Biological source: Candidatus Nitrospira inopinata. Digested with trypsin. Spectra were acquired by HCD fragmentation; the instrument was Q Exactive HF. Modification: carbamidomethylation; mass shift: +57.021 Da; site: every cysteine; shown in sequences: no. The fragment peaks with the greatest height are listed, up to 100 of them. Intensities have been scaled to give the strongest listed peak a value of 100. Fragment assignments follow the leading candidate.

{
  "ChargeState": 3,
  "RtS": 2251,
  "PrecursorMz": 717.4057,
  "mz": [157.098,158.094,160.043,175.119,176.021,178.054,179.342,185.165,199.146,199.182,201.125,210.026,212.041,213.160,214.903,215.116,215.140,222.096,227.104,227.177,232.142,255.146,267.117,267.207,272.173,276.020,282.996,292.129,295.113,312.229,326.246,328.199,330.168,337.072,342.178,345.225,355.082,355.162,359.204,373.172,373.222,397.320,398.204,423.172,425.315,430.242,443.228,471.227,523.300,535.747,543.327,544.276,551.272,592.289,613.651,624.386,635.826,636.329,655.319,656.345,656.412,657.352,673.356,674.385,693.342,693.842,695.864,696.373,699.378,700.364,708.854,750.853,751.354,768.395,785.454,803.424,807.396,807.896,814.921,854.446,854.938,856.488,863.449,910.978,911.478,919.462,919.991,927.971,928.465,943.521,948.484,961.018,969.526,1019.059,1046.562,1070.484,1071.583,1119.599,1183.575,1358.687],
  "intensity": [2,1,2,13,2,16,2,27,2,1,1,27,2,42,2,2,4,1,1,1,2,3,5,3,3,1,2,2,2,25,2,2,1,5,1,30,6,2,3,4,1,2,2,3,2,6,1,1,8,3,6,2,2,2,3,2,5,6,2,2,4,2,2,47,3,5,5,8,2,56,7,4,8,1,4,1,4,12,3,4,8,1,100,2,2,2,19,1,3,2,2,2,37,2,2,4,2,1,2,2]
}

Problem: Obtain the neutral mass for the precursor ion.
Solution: Neutral mass: 2149.195 Da; formula: (m/z − 1.00728) × 3.

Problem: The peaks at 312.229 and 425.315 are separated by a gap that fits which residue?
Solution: For a gap of 113.086, the match is leucine or isoleucine (L/I), with residue mass 113.084.

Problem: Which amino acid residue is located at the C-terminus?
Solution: The residue is arginine (R).

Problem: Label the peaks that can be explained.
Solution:
y1-NH3 158.094
y1 175.119
a2 185.165
int VV 199.146
int IL-CO 199.182
b2 213.160
int IL 227.177
y2-NH3 255.146
y2 272.173
b3 312.229
y3-NH3 342.178
y3 359.204
a4 397.320
b4 425.315
y4 430.242
y5 543.327
y6 656.412
y7 785.454
y16++ 814.921
y17-H2O++ 854.446
y17-NH3++ 854.938
y8 856.488
y17++ 863.449
y18-H2O++ 910.978
y18-NH3++ 911.478
y18++ 919.991
y9 943.521
y19-NH3++ 961.018
y19++ 969.526
y20++ 1019.059
y10 1071.583
y13 1358.687

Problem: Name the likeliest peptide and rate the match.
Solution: LVVLPGGRGTEQSAEILASPR
Certainty: firm, 99%

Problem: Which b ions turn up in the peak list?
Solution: b2, b3 and b4.

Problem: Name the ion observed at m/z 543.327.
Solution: The peak at m/z 543.327 is the ion y5, which here means the last 5 residues (LASPR), charge 1+.